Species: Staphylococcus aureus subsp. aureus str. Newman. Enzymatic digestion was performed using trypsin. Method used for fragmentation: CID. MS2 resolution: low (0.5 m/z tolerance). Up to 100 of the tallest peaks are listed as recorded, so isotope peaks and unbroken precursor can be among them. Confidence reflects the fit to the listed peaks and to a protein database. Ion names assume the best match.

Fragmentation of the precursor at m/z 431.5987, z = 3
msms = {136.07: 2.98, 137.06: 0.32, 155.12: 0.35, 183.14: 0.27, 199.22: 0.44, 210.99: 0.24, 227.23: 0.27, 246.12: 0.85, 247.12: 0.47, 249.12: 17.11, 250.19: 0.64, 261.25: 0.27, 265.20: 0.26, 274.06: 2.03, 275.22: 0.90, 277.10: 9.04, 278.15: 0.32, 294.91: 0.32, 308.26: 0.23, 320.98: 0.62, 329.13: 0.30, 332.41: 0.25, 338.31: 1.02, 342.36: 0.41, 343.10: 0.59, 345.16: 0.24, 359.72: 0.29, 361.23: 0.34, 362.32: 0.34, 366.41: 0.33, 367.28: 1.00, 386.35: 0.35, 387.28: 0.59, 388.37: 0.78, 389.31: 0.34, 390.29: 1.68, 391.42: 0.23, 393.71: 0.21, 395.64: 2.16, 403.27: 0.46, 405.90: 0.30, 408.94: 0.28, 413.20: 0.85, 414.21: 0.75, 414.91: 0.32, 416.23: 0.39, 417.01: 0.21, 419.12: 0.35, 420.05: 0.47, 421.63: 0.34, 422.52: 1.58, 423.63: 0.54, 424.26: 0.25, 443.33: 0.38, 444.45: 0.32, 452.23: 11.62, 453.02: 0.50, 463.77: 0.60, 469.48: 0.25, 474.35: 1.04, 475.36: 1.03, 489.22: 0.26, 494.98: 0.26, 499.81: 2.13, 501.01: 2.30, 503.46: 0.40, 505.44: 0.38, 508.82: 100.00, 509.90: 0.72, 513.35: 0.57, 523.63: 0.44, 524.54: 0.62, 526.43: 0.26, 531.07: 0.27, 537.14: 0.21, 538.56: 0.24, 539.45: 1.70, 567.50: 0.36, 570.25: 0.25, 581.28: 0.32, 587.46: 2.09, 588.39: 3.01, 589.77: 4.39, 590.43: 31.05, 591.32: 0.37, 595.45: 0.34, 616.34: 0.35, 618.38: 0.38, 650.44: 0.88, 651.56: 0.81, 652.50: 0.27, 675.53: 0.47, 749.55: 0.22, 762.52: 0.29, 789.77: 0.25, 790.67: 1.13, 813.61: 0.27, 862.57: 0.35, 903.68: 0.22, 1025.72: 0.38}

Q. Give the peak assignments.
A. 395.64 y7 2+, 452.23 y8 2+ +L, 508.82 y9 2+ +L, 590.43 y10 2+ +Y, 277.10 b2 +LY, 499.81 y9-H2O 2+, 249.12 a2, 136.07 imm(Y)

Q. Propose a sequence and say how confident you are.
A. LYLLDK(+8.01)GDVLK(+8.01)
P(correct): 99%
Other candidates: none in contention